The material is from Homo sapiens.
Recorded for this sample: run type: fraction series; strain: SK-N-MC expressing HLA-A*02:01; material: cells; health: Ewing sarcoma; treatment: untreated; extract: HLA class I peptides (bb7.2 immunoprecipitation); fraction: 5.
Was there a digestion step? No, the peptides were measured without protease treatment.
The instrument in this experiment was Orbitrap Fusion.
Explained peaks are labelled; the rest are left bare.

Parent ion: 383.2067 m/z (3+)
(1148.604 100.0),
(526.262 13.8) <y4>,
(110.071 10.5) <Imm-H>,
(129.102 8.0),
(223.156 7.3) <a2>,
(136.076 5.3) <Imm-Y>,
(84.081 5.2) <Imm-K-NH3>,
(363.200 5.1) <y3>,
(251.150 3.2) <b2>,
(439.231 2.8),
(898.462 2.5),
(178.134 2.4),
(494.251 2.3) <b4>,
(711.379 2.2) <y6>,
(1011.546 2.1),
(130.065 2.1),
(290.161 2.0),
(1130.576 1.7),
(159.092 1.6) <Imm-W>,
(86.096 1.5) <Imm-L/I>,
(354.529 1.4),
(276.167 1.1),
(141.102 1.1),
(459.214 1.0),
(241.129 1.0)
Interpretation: HIWGKYTRS (confidence 0.99)
Modifications: none | Molecular formula: C53H78N16O13 | Mass error: +4.2 ppm | Explained intensity: 31% | Bonds covered: 5 of 8 | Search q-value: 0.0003 | Source protein: Protein transport protein Sec61 subunit beta (SEC61B, P60468) | Position in protein: 88-96 | Precursor neutral mass: 1146.598 Da